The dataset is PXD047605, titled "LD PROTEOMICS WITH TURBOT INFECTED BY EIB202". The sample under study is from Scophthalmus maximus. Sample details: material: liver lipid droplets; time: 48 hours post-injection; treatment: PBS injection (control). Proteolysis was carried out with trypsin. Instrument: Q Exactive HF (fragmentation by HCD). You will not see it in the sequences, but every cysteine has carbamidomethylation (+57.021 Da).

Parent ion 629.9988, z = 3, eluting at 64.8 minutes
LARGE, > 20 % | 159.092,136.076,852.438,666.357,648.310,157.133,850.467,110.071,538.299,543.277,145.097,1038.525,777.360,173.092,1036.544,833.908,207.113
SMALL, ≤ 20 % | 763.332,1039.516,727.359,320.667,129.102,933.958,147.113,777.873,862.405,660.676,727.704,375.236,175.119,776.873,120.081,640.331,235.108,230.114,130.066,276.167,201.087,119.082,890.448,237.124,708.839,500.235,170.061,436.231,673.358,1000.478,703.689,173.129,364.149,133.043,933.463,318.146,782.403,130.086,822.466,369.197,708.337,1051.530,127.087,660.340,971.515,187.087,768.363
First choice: KEGDLPPLWWQYVTR 99%
Precursor error: +3.5 ppm
Share of listed intensity explained: 44%
Cleavages seen: 10 of 14
Source protein: NADH dehydrogenase [ubiquinone] 1 beta subcomplex subunit 9 (ndufb9, A0A2U9CWT7)
Taxon: Scophthalmus maximus
Residues the ladder does not order: K1-L5
What each peak is:
ion	m/z
immonium Y	136.076
immonium W	159.092
y1	175.119
y2	276.167
b6++	320.667
b7++	369.197
y3	375.236
y4	538.299
b5	543.277
b6	640.331
y5	666.357
y10++	673.358
b8	850.467
y6	852.438
b9	1036.544
y7	1038.525